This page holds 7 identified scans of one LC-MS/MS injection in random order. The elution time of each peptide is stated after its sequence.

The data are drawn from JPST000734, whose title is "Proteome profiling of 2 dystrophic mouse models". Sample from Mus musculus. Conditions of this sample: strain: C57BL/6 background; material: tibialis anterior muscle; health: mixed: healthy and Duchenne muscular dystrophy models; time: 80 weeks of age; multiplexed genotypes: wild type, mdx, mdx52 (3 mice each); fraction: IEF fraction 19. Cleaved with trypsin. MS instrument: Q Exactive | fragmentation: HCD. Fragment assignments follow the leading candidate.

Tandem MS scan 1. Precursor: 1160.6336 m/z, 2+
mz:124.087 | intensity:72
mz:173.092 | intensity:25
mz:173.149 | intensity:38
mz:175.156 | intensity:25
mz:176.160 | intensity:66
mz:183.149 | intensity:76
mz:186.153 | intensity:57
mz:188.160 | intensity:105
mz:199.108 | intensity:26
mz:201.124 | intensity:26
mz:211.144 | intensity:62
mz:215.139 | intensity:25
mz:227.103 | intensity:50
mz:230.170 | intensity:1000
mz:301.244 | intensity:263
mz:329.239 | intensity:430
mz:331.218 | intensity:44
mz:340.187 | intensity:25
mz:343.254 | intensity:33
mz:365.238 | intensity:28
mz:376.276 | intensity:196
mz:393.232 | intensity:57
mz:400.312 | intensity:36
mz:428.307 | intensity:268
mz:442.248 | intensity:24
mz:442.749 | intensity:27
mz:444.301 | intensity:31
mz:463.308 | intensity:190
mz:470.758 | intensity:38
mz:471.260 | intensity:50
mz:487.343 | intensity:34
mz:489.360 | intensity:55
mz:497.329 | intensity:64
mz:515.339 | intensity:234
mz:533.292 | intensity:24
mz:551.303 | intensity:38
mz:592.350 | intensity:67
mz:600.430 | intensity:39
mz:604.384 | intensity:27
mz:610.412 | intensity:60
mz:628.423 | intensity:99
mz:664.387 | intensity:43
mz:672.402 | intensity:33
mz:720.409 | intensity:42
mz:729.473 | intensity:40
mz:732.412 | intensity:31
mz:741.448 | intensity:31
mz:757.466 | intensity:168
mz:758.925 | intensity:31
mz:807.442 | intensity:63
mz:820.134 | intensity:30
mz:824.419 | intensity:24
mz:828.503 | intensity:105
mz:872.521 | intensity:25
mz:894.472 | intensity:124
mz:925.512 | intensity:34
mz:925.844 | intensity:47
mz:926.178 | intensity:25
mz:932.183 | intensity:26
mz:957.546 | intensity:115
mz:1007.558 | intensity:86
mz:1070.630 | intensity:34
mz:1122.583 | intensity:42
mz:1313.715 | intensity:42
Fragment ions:
201.12,internal SL
230.17,whole tag
301.24,a1+
329.24,b1+
376.28,y1+
400.31,a2+
428.31,b2+
463.31,y2+
487.34,a3+
497.33,b3-H2O+
515.34,b3+
592.35,y3+
600.43,a4+
610.41,b4-H2O+
628.42,b4+
720.41,y4+
729.47,a5+
757.47,b5+
807.44,y5+
828.50,b6+
894.47,y6+
957.55,b7+
1007.56,y7+
1070.63,b8+
1122.58,y8+
1313.72,b10+
Ranked matches:
  [TMT6plex]-VVSLEAELQDISSQESK[TMT6plex]: 0.99
Eluted at 56.1 min

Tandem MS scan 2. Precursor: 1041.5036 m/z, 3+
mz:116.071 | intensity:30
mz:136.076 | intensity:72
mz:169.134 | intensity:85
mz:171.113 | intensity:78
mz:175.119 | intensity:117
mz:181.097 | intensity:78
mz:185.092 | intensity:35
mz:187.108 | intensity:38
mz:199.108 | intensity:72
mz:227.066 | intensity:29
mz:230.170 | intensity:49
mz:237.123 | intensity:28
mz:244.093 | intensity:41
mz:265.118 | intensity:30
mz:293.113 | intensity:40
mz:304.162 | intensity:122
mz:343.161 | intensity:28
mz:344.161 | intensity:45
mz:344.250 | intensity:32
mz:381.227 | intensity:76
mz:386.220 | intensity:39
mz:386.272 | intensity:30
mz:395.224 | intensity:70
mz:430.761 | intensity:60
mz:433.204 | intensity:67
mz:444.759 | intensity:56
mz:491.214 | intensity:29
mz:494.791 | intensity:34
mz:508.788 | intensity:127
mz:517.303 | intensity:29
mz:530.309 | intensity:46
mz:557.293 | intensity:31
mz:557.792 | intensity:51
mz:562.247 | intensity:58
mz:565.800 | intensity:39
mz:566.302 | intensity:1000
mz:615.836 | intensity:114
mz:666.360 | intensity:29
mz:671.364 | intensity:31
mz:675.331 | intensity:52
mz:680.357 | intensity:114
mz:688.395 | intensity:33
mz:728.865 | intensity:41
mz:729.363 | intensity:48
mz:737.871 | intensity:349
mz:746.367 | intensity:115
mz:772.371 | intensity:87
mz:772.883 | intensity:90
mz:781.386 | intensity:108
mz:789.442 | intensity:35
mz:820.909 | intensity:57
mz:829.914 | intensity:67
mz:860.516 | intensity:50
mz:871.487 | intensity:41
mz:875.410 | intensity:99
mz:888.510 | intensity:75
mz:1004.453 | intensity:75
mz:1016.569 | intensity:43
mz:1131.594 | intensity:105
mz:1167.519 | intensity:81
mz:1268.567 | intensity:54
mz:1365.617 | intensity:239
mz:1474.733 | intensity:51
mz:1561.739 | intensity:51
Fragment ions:
136.08,imm(Y)
171.11,internal PT-CO
175.12,y1+
181.10,internal PT-H2O
185.09,internal SP
199.11,internal PT
230.17,whole tag
237.12,internal TY-CO
244.09,internal QD
265.12,internal TY
293.11,internal YE
304.16,y2+
343.16,internal VQD
386.22,b5-H2O++
386.27,b1+
395.22,b5++
433.20,y3+
444.76,b6++
491.21,internal PTYE
508.79,b7++
557.29,b8-H2O++
557.79,b8-NH3++
562.25,y4+
566.30,b8++
615.84,b9++
671.36,b4-NH3+
675.33,y5+
680.36,b10++
688.40,b4+
728.87,b11-H2O++
729.36,b11-NH3++
737.87,b11++
746.37,y6+
781.39,b12++
789.44,b5+
820.91,b13-H2O++
829.91,b13++
860.52,a6+
871.49,b6-NH3+
875.41,y7+
888.51,b6+
1004.45,y8+
1016.57,b7+
1131.59,b8+
1167.52,y9+
1268.57,y10+
1365.62,y11+
1474.73,b11+
Ranked matches:
  [TMT6plex]-RTSNTVQDVEDSPVPTYEEALEEER: 0.99
Eluted at 43.7 min

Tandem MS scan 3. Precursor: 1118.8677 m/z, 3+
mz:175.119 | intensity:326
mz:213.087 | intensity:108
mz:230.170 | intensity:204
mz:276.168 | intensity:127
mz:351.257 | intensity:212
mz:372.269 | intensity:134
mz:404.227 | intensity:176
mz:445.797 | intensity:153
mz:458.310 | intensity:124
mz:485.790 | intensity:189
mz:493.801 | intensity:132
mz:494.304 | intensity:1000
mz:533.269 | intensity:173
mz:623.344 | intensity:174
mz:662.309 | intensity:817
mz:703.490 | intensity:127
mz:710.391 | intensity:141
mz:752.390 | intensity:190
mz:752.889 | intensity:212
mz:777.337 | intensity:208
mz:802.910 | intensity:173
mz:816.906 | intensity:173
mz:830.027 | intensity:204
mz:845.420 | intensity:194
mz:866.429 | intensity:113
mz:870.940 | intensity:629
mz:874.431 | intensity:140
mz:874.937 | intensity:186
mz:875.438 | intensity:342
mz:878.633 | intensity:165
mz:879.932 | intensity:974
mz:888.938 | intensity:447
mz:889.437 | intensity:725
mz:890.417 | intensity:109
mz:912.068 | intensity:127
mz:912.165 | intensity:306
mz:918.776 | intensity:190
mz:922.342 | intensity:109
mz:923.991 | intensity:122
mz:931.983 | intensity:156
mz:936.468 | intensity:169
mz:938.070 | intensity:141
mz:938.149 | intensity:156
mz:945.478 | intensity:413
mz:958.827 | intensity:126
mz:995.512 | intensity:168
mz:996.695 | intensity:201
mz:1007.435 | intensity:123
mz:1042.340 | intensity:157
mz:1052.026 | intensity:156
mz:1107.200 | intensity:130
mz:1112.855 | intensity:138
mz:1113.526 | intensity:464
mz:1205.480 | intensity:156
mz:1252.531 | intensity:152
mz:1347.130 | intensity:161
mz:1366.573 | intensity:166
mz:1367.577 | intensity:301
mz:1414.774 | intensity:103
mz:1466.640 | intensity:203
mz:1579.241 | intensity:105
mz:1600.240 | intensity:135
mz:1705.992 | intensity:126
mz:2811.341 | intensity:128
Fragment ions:
175.12,y1+
230.17,whole tag
276.17,y2+
372.27,b2++
404.23,y3+
485.79,b4-NH3++
494.30,b4++
533.27,y4+
623.34,b6++
662.31,y5+
752.39,b8++
752.89,b8++ isotope
777.34,y6+
816.91,b9++
845.42,b10++
879.93,b11-H2O++
888.94,b11++
889.44,b11++ isotope
936.47,b12-H2O++
945.48,b12++
1007.44,y8+
1052.03,b14++
1112.86,precursor-H2O+++
1252.53,y11+
1347.13,b20++
1366.57,y12+
Ranked matches:
  [TMT6plex]-K[TMT6plex]REDEEEEEGSIVNGSTTEDEEQTR: 0.99
Eluted at 25.1 min

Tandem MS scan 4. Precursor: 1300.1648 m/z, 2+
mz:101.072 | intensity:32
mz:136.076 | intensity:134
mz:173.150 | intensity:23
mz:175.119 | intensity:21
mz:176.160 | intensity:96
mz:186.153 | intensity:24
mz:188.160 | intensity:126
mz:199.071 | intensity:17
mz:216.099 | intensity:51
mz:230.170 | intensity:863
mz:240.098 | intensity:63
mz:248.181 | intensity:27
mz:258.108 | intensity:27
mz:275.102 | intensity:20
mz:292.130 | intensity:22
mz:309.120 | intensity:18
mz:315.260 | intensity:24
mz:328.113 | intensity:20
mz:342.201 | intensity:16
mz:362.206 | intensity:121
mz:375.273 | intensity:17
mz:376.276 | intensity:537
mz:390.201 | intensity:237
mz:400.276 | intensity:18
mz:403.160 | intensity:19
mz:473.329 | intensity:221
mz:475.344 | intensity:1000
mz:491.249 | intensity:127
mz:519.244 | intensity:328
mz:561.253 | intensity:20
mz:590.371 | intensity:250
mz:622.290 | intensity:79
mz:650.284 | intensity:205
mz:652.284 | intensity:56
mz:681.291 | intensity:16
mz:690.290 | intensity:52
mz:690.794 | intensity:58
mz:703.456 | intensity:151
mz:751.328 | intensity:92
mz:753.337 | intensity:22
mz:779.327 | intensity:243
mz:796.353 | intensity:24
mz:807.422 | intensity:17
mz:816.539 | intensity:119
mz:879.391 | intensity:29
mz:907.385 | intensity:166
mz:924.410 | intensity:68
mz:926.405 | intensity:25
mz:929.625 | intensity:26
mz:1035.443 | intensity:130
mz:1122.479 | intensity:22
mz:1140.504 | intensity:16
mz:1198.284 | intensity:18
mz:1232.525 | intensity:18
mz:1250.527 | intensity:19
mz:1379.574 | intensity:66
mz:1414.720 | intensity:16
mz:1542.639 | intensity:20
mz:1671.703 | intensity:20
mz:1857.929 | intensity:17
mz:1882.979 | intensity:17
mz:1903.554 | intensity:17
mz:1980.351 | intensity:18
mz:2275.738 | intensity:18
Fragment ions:
101.07,imm(Q)
136.08,imm(Y)
216.10,internal QS
230.17,whole tag
240.10,internal EQ-H2O
258.11,internal EQ
292.13,internal YQ
342.20,internal LLD
362.21,a1+
376.28,y1+
390.20,b1+
475.34,y2+
491.25,a2+
519.24,b2+
590.37,y3+
622.29,a3+
650.28,b3+
703.46,y4+
751.33,a4+
779.33,b4+
816.54,y5+
879.39,a5+
907.39,b5+
929.63,y6+
1035.44,b6+
1122.48,b7+
1232.53,b8-H2O+
1250.53,b8+
1379.57,b9+
1542.64,b10+
Ranked matches:
  [TMT6plex]-C[Carbamidomethyl]EMEQQSQEYQILLDVK[TMT6plex]: 0.99
Eluted at 54.2 min

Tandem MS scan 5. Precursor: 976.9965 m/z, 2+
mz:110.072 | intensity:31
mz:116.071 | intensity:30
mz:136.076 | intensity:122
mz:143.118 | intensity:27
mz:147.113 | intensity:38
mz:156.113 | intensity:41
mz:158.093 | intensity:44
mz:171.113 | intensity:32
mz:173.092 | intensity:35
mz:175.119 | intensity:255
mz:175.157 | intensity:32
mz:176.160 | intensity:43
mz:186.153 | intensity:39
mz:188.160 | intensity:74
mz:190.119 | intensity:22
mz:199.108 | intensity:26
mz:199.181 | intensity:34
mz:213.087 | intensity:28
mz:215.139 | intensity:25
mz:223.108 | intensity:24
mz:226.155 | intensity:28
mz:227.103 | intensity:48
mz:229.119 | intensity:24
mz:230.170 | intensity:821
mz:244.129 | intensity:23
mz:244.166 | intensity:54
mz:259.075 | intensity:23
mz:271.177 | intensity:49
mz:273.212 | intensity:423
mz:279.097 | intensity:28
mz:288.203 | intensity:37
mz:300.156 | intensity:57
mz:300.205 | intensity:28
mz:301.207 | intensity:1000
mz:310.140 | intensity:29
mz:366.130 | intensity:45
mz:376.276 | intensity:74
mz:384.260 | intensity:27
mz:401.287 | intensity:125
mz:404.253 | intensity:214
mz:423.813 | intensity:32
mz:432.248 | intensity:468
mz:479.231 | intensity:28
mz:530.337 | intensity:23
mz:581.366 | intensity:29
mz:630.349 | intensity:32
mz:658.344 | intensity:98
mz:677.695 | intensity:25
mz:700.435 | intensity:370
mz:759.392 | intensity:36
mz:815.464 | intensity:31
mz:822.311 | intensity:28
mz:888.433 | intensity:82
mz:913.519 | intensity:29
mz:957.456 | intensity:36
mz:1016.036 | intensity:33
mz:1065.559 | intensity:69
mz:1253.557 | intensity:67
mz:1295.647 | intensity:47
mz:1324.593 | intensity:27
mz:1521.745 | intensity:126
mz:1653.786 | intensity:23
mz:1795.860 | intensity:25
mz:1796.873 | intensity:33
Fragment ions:
136.08,imm(Y)
143.12,internal AV-CO
158.09,y1-NH3+
171.11,internal AV
175.12,y1+
199.11,internal PE-CO
227.10,internal PE
229.12,internal VE
230.17,whole tag
271.18,y2-NH3+
273.21,a1+
279.10,internal YD
288.20,y2+
300.16,internal AVE
301.21,b1+
366.13,internal SYD
384.26,y3-NH3+
401.29,y3+
404.25,a2+
432.25,b2+
630.35,a4+
658.34,b4+
700.44,y6+
759.39,b5+
815.46,y7+
888.43,b6+
957.46,b7-H2O+
1065.56,y9+
1253.56,b9+
1295.65,y11+
1324.59,b10+
1521.75,y13+
Ranked matches:
  [TMT6plex]-AMPETESYDAVEIIR: 0.99
Eluted at 49.2 min

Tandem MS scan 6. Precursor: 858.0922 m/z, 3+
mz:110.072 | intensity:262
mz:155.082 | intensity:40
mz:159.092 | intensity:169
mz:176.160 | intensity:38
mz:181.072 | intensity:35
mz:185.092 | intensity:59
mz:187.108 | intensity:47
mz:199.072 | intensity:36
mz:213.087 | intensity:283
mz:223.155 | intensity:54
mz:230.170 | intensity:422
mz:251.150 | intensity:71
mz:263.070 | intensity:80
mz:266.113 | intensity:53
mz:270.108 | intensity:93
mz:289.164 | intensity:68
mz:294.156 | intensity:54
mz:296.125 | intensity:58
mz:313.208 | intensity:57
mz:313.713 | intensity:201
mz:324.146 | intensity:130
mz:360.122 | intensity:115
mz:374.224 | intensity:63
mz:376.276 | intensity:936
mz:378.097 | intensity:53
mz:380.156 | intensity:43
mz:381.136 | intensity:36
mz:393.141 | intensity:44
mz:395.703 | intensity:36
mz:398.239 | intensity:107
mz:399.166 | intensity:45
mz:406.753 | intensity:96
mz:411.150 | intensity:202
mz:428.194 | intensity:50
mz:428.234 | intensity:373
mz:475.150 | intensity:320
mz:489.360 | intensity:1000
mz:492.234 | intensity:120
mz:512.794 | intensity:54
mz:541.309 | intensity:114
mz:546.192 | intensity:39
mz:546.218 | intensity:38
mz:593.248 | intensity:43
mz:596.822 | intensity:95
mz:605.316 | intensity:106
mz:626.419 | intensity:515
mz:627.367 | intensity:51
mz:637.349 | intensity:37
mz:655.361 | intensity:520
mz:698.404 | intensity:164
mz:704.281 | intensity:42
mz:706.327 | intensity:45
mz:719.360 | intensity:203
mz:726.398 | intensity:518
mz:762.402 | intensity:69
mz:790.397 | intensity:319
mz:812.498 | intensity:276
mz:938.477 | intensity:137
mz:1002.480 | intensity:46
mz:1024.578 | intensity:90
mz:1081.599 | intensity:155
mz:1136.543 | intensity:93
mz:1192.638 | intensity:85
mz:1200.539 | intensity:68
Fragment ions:
110.07,imm(H)
155.08,internal GP
159.09,imm(W)
185.09,internal PD-CO
213.09,internal PD
223.16,internal HL-CO
230.17,whole tag
251.15,internal HL
263.07,internal DM[Oxidation]
270.11,internal GPD
313.71,y3++
324.15,internal WH
360.12,internal PDM[Oxidation]
376.28,y1+
378.10,internal DM[Oxidation]D
398.24,y4-NH3++
399.17,internal PDW
406.75,y4++
428.23,b2-CH4SO+
475.15,internal PDM[Oxidation]D
489.36,y2+
492.23,b2+
512.79,y6++
541.31,y7++
596.82,y8-NH3++
605.32,b3+
626.42,y3+
655.36,b4-CH4SO+
719.36,b4+
726.40,b5-CH4SO+
762.40,a5+
790.40,b5+
812.50,y4+
938.48,b7-CH4SO+
1002.48,b7+
1024.58,y6+
1081.60,y7+
1192.64,y8-NH3+
1200.54,b9-CH4SO+
Ranked matches:
  [TMT6plex]-M[Oxidation]DINAPDM[Oxidation]DVQGPDWHLK[TMT6plex]: 0.99
Eluted at 43.7 min

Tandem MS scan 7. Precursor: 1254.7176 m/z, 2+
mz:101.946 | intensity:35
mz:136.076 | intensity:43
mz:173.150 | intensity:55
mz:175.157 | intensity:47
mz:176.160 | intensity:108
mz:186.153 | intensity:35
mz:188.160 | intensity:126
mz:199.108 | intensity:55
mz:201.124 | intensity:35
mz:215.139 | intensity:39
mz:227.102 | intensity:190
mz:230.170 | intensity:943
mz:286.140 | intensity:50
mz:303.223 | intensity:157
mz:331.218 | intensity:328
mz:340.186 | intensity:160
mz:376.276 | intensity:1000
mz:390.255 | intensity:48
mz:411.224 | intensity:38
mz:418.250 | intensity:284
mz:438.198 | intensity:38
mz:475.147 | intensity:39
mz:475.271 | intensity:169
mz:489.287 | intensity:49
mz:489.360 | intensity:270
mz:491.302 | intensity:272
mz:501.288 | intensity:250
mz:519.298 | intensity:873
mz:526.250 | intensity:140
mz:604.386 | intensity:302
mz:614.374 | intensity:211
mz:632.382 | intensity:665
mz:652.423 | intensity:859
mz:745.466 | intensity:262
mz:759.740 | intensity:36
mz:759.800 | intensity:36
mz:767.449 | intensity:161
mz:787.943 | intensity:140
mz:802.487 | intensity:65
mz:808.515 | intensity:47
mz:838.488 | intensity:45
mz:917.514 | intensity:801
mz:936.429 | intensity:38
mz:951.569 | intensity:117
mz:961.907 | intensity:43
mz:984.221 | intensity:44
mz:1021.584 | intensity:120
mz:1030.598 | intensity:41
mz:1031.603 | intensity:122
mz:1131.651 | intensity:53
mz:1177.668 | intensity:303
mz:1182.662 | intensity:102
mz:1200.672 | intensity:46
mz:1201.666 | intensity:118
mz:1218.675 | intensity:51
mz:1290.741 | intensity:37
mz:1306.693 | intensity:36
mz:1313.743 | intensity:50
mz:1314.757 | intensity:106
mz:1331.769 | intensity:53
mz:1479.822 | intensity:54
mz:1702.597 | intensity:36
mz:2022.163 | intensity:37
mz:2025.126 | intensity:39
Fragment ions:
136.08,imm(Y)
199.11,internal PE-CO
201.12,internal SI
215.14,internal TI
227.10,internal PE
230.17,whole tag
286.14,internal LGD
303.22,a1+
331.22,b1+
340.19,internal IPE
376.28,y1+
390.26,a2+
411.22,internal PELA
418.25,b2+
489.36,y2+
491.30,a3+
501.29,b3-H2O+
519.30,b3+
526.25,internal PELAD
604.39,a4+
614.37,b4-H2O+
632.38,b4+
652.42,y3+
745.47,b5+
767.45,y4+
787.94,y12-NH3++
802.49,b6+
838.49,y5+
917.51,b7+
951.57,y6+
1030.60,b8+
1131.65,b9+
1177.67,y8+
1200.67,b10-H2O+
1218.68,b10+
1290.74,y9+
1313.74,b11-H2O+
1331.77,b11+
Ranked matches:
  [TMT6plex]-TSTILGDITSIPELADYIK[TMT6plex]: 0.99
Eluted at 60.9 min